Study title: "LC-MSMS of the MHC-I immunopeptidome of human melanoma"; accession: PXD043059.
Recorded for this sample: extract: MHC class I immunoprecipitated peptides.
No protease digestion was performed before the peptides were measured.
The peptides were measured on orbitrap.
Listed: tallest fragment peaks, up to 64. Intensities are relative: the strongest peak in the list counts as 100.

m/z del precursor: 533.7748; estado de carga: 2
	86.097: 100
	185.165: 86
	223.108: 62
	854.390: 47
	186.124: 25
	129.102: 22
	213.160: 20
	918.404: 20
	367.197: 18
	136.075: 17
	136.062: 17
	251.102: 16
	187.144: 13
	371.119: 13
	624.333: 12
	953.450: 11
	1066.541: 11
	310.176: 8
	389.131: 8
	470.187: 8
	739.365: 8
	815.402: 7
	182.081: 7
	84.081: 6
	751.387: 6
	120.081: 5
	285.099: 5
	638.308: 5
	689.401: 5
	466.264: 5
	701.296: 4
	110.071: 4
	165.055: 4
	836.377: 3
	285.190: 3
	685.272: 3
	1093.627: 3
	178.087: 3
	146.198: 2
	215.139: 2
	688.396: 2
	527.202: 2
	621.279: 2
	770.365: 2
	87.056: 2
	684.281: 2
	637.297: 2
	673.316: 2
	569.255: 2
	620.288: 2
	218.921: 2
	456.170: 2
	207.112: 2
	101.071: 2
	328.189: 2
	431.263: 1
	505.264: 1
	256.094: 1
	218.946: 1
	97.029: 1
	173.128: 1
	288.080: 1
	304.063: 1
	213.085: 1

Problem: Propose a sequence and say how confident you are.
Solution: LVDDGTVGKY (confidence 99%)

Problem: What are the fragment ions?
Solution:
86.097,imm. L/I
185.165,a2
854.390,y8
186.124,GK internal
213.160,b2
367.197,y3
136.075,imm. Y
624.333,y6
953.450,y9
1066.541,precursor
310.176,y2
389.131,DDGT internal
739.365,y7
182.081,y1
84.081,imm. K-NH3
466.264,y4
836.377,y8-H2O
285.190,VGK internal
328.189,b3
288.080,DDG internal

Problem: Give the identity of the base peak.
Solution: m/z 86.097 is identified as imm. L/I, representing the immonium ion of leucine or isoleucine.

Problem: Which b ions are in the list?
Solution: b2 and b3.

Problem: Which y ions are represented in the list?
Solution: y1, y2, y3, y4, y6, y7, y8 and y9.

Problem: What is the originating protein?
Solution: Transient receptor potential cation channel subfamily M member 7 (TRPM7, Q96QT4), residues 247 to 256.